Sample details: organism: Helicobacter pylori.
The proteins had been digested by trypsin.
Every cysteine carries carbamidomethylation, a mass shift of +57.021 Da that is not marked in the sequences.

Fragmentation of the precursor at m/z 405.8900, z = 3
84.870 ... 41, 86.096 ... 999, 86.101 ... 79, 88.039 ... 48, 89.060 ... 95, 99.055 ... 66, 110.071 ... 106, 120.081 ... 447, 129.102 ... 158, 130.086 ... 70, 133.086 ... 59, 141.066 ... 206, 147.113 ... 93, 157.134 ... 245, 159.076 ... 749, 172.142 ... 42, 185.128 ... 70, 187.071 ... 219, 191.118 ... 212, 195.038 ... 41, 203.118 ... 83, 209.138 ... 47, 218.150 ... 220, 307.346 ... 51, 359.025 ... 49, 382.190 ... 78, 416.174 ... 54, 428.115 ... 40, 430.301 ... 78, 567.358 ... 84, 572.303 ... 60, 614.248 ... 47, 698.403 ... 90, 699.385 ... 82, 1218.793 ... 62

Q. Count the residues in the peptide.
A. A total of 11 residues.

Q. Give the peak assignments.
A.
  147.113 y1
  218.150 y2
  430.301 y4
  567.358 y5
  698.403 y6
  187.071 b2
  129.102 y1-H2O
  130.086 y1-NH3
  88.039 a1
  159.076 a2
  157.134 AL-CO internal
  185.128 AL internal
  382.190 MHL internal
  416.174 FMH internal
  86.096 Imm-L/I
  110.071 Imm-H
  120.081 Imm-F

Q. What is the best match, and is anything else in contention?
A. DALAFMHLVAK - 99%

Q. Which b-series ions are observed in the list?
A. b2.

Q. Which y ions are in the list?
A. y1, y2, y4, y5 and y6.

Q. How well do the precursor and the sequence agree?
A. Compared with the calculated m/z (405.8900), the error amounts to 0.0 ppm.

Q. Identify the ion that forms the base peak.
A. What appears at m/z 86.096 is Imm-L/I, namely the immonium ion of leucine or isoleucine.